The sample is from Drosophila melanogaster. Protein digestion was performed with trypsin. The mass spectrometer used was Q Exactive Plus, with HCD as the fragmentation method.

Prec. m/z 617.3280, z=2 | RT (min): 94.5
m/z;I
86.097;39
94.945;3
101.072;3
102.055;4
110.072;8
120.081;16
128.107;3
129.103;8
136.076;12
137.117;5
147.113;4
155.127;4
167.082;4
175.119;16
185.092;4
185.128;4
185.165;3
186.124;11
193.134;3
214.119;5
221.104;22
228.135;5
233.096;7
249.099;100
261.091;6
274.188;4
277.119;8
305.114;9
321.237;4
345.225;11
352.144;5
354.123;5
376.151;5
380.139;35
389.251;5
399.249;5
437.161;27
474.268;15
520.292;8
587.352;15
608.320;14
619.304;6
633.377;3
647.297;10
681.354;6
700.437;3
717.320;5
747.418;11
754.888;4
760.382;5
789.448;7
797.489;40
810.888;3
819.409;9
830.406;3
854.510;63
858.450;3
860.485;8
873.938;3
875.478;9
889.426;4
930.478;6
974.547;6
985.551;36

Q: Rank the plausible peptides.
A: (pyro)-QHMGPLLEAVR
Estimated probability: 99%

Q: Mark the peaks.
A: 86.097 L/I immonium, 101.072 Q immonium, 102.055 E immonium, 110.072 H immonium, 175.119 y1, 221.104 a2, 249.099 b2, 274.188 y2, 345.225 y3, 352.144 a3, 380.139 b3, 399.249 y7(2+), 437.161 b4, 474.268 y4, 587.352 y5, 608.320 parent-H2O(2+), 619.304 a6, 647.297 b6, 700.437 y6, 760.382 b7, 797.489 y7, 854.510 y8, 889.426 b8, 985.551 y9

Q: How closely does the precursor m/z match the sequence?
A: The calculated value is m/z 617.3241, and the resulting error is +6.4 ppm.